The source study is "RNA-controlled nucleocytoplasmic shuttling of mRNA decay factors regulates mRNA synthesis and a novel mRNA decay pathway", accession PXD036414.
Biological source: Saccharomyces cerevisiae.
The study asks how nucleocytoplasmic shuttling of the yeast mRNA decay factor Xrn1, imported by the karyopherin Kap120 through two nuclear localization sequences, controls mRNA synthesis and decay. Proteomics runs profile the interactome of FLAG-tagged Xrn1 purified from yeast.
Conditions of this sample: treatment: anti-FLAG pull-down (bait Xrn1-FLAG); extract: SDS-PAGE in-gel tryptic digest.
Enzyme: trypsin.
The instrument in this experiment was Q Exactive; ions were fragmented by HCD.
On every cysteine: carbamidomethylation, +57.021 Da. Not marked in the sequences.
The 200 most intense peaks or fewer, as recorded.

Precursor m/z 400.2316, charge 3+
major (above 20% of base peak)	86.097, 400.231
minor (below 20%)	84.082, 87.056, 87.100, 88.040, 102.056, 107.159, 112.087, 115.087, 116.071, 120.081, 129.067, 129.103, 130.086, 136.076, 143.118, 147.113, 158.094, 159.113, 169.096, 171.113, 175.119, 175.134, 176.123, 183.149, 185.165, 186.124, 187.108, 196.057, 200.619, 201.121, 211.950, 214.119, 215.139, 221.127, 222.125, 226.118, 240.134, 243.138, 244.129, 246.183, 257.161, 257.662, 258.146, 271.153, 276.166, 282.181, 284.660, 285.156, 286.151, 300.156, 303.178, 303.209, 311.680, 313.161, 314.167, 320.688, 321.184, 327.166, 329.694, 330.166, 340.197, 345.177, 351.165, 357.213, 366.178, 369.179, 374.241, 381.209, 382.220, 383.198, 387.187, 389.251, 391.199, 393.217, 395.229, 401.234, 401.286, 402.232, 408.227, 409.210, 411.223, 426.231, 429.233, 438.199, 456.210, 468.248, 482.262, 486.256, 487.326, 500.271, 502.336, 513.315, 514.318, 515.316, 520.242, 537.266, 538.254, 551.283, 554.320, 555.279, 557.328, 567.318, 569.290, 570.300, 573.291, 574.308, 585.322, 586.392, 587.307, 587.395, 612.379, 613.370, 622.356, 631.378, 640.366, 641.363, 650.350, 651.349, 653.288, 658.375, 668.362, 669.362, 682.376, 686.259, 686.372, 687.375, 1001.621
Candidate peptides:
- EKELSVLPQR (confidence 0.99)
PTMs: none | Chemical formula: C52H91N15O17 | Calculated monoisotopic mass: 1197.6717 Da | Mass error: +1.0 ppm | Matched intensity: 64% | From protein: Deadenylation-dependent mRNA-decapping factor PAT1 (PAT1, P25644) | Neutral mass: 1197.673 Da
Matched peaks: 84.082: immonium K-NH3 | 86.097: immonium L/I | 87.100: immonium L/I M+1 | 102.056: a1 | 112.087: immonium R-NH3 | 158.094: y1-NH3 | 159.113: int(SV-CO) | 169.096: int(SV-H2O) | 175.119: y1 | 176.123: y1 M+1 | 187.108: int(SV) | 200.619: y3(2+) | 201.121: y3(2+) M+1 | 226.118: int(PQ) | 240.134: b2-H2O | 257.161: y4(2+) | 257.662: y4(2+) M+1 | 258.146: b2 | 286.151: y2-NH3 | 303.178: y2 | 330.166: int(ELS) | 369.179: b3-H2O | 382.220: y3-H2O | 387.187: b3 | 400.231: precursor(3+) | 429.233: int(ELSV) | 482.262: b4-H2O | 500.271: b4 | 513.315: y4 | 514.318: y4 M+1 | 569.290: b5-H2O | 587.307: b5 | 612.379: y5 | 658.375: a6 | 668.362: b6-H2O | 669.362: b6-H2O M+1 | 686.372: b6 | 687.375: b6 M+1